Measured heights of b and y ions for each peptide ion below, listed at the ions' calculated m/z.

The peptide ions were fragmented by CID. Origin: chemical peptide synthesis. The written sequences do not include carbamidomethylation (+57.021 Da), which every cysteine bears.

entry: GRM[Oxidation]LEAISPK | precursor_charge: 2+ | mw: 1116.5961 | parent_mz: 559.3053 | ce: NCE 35
           No.    mass/charge  Abundance (%)          label
             1       214.1299            3.0             b2
             2       244.1656           63.0             y2
             3       331.1976           45.0             y3
             4       394.2102            1.0           b7²⁺
             5       437.7262            4.0           b8²⁺
             6       444.2816            5.0             y4
             7       452.7440            2.0           y8²⁺
             8       474.2493            2.0             b4
             9       486.2526           12.0           b9²⁺
            10       515.3188           34.0             y5
            11       530.7946            4.0           y9²⁺
            12       603.2919           27.0             b5
            13       644.3614            5.0             y6
            14       674.3290           12.0             b6
            15       757.4454            5.0             y7
            16       787.4131           54.0             b7
            17       874.4451          100.0             b8
            18       904.4808            7.0             y8
            19       971.4979            2.0             b9

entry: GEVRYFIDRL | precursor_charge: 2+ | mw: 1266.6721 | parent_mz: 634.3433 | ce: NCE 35
           No.    mass/charge  Abundance (%)          label
             1       288.2030           12.0             y2
             2       403.2299            1.0             y3
             3       442.2408            2.0             b4
             4       516.3140            1.0             y4
             5       541.3113          100.0           y8²⁺
             6       568.7960            9.0           b9²⁺
             7       605.3042            3.0             b5
             8       663.3824            3.0             y5
             9       752.3726            2.0             b6
            10       826.4457            6.0             y6
            11       865.4567            4.0             b7
            12       980.4836           22.0             b8

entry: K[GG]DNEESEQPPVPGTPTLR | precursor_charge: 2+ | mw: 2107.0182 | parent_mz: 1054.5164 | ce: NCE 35
           No.    mass/charge  Abundance (%)          label
             1       486.3035            6.0             y4
             2       587.3511            1.0             y5
             3       644.3726            1.0             y6
             4       730.3002            3.0             b5
             5       741.4254          100.0             y7
             6       817.3323            2.0             b6
             7       840.4938            1.0             y8
             8       937.5466            5.0             y9
             9       946.3748            7.0             b7
            10      1034.5994           66.0            y10
            11      1074.4335           32.0             b8
            12      1162.6578            6.0            y11
            13      1171.4862            2.0             b9
            14      1291.7004            2.0            y12
            15      1367.6074           55.0            b11
            16      1378.7325            5.0            y13
            17      1507.7751            2.0            y14
            18      1622.7292            3.0            b14
            19      1750.8606            2.0            y16
            20      1933.9138            1.0            b17

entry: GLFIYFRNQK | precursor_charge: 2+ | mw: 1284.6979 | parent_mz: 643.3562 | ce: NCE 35
           No.    mass/charge  Abundance (%)          label
             1       318.1812           41.0             b3
             2       389.2143            7.0             y3
             3       428.2272           17.0           y6²⁺
             4       431.2653           14.0             b4
             5       484.7693           26.0           y7²⁺
             6       506.2742            2.0           b8²⁺
             7       545.3154           20.0             y4
             8       558.3035           99.0           y8²⁺
             9       570.3035           13.0           b9²⁺
            10       594.3286           21.0             b5
            11       614.8455           28.0           y9²⁺
            12       692.3839           44.0             y5
            13       741.3970            2.0             b6
            14       855.4471          100.0             y6
            15       897.4981           15.0             b7
            16       968.5312           20.0             y7
            17      1011.5411           11.0             b8
            18      1115.5996            5.0             y8
            19      1139.5996           14.0             b9

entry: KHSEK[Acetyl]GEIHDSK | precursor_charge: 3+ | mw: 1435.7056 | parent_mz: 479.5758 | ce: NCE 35
           No.    mass/charge  Abundance (%)          label
             1       147.1128            1.0             y1
             2       234.1448           29.0             y2
             3       243.6190            1.0           y4²⁺
             4       266.1612            2.0             b2
             5       300.1610            2.0           y5²⁺
             6       326.6743            1.0           b5²⁺
             7       349.1718            3.0             y3
             8       355.1850            1.0           b6²⁺
             9       419.7063            5.0           b7²⁺
            10       486.2307            2.0             y4
            11       542.7671            1.0           y9²⁺
            12       544.7778            4.0           b9²⁺
            13       586.2831           15.0          y10²⁺
            14       599.3148            4.0             y5
            15       602.2913          100.0          b10²⁺
            16       645.8073           11.0          b11²⁺
            17       654.8126           96.0          y11²⁺
            18       785.3788            3.0             y7
            19       838.4053            2.0             b7
            20       951.4894            2.0             b8

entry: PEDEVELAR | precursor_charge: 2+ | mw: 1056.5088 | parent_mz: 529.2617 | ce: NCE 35
           No.    mass/charge  Abundance (%)          label
             1       175.1190            6.0             y1
             2       227.1026           29.0             b2
             3       246.1561            7.0             y2
             4       294.1792            2.0           y5²⁺
             5       342.1296           26.0             b3
             6       359.2401           15.0             y3
             7       416.2140            5.0           y7²⁺
             8       471.1722           23.0             b4
             9       480.7353            8.0           y8²⁺
            10       488.2827           49.0             y4
            11       570.2406           16.0             b5
            12       587.3511           34.0             y5
            13       699.2832           11.0             b6
            14       716.3937           23.0             y6
            15       812.3672            7.0             b7
            16       831.4207          100.0             y7
            17       883.4044            4.0             b8
            18       960.4633           21.0             y8

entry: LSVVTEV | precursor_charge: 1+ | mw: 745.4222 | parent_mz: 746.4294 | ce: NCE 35
           No.    mass/charge  Abundance (%)          label
             1       247.1288            1.1             y2
             2       300.1918            6.4             b3
             3       348.1765            8.5             y3
             4       399.2602           23.4             b4
             5       447.2449           12.8             y4
             6       500.3079           19.2             b5
             7       546.3134           11.7             y5
             8       629.3505          100.0             b6
             9       633.3454            1.1             y6

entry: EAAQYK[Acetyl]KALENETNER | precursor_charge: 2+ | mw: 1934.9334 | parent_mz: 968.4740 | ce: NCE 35
           No.    mass/charge  Abundance (%)          label
             1       400.1827            1.0             b4
             2       418.2045            2.0             y3
             3       519.2521           13.0             y4
             4       563.2460            3.0             b5
             5       602.3018            2.0          y10²⁺
             6       644.8303            2.0          b11²⁺
             7       648.2947            7.0             y5
             8       687.3546            5.0          y11²⁺
             9       709.3515            2.0          b12²⁺
            10       733.3515           10.0             b6
            11       759.8754            2.0          b13²⁺
            12       762.3376           43.0             y6
            13       768.8863           10.0          y12²⁺
            14       832.9156            9.0          y13²⁺
            15       861.4465            5.0             b7
            16       868.4341           21.0          y14²⁺
            17       881.4182            2.0          b15²⁺
            18       891.3802           38.0             y7
            19       903.9527           43.0          y15²⁺
            20       932.4836           18.0             b8
            21      1004.4644           50.0             y8
            22      1045.5676           11.0             b9
            23      1075.5015          100.0             y9
            24      1174.6102           13.0            b10
            25      1203.5964           65.0            y10
            26      1288.6532            3.0            b11
            27      1373.7019           29.0            y11
            28      1417.6958            5.0            b12
            29      1518.7434            2.0            b13
            30      1536.7653           13.0            y12
            31      1632.7864            1.0            b14
            32      1761.8290            4.0            b15